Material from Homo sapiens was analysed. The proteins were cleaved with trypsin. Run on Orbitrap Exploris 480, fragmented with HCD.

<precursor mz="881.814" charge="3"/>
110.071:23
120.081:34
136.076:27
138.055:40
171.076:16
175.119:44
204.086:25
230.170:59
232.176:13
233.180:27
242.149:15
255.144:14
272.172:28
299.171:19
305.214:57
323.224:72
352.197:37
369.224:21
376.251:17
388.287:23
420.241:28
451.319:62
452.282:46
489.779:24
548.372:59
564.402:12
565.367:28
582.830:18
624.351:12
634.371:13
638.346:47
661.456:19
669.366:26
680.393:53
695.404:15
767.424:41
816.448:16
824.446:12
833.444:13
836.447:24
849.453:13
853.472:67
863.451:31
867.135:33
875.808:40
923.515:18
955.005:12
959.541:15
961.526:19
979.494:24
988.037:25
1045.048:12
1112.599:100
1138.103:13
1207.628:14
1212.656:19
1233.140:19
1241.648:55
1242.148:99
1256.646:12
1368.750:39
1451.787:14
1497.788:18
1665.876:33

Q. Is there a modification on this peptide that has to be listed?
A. Yes. Reportable: a TMTpro tag on the N-terminus and deamidation on Q9.

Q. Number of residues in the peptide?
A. Length: 22 residues.

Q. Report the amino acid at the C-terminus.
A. R, arginine.

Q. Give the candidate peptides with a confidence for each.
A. [TMTpro]-DTLTSRPAQ[Deamidated]GVVTTLENVSPPR [0.99]

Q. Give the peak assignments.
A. 1112.599 y21 2+ | 305.214 cleaved tag | 638.346 b9 2+ | 175.119 y1 | 875.808 p-H2O 3+ | 1368.750 y13 | 352.197 y3-NH3 | 1665.876 y16 | 420.241 b1 | 272.172 y2 | 669.366 y6 | 988.037 b16 2+ | 489.779 b6 2+ | 369.224 y3 | 961.526 b6-NH3 | 1212.656 y11 | 1497.788 y14 | 923.515 b15 2+ | 816.448 b13 2+ | 255.144 y2-NH3 | 833.444 y16 2+ | 634.371 b3 | 1138.103 b19 2+ | 1045.048 b17 2+ | 955.005 y18 2+

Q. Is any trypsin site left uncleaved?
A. Zero.